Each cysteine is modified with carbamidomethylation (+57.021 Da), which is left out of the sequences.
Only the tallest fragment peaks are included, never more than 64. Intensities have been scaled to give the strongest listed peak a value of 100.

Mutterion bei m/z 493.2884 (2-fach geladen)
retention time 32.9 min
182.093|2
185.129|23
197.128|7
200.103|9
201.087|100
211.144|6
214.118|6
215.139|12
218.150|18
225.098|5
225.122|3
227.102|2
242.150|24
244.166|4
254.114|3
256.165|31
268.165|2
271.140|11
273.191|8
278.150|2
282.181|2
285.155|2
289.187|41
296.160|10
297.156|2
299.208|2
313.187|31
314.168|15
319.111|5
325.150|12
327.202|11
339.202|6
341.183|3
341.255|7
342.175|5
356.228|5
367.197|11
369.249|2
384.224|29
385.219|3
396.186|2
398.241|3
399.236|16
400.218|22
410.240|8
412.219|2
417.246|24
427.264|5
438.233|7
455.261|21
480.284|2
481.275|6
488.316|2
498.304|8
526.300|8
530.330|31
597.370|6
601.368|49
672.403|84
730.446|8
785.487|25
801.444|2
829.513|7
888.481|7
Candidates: {"AEIAALQAAK": "99%"}
Mods: none; Formula: C43H76N12O14; Calculated monoisotopic mass: 984.5604 Da; Precursor error: +1.9 ppm; Matched intensity: 73%; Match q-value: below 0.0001; Protein: Uncharacterized protein (LMXM_16_1550, E9AQW8); Residues: 760-769; Taxon: Leishmania mexicana; Precursor neutral mass: 984.562 Da; Order not shown by the fragments: A1-E2, A9-K10
Assignments:
- 218.150: y2
- 289.187: y3
- 417.246: y4
- 530.330: y5
- 601.368: y6
- 672.403: y7
- 785.487: y8
- 201.087: b2
- 314.168: b3
- 399.236: y4-H2O
- 400.218: y4-NH3
- 296.160: b3-H2O
- 367.197: b4-H2O
- 438.233: b5-H2O
- 185.129: IA internal
- 200.103: QA internal
- 242.150: LQ internal
- 256.165: IAA internal
- 271.140: QAA internal
- 313.187: ALQ internal
- 369.249: IAAL internal
- 384.224: AALQ internal
Probably mixed in: RVLEVLTR, 2+, precursor 493.31. Ions: y4 488.316, b4 498.304, b5 597.370, y6 730.446, y7 829.513

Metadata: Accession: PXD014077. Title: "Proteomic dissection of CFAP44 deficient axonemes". Material from Leishmania mexicana MHOM/GT/2001/U1103 was analysed. Conditions of this sample: strain: MHOM/GT/2001/U1103 Cas9 T7; material: flagellar skeletons (axonemes) of promastigotes; genotype: parental (Cas9 T7); extract: detergent- and salt-insoluble flagellar skeleton fraction. Proteolysis was carried out with trypsin. The measurements used Q Exactive as the mass spectrometer and HCD for fragmentation.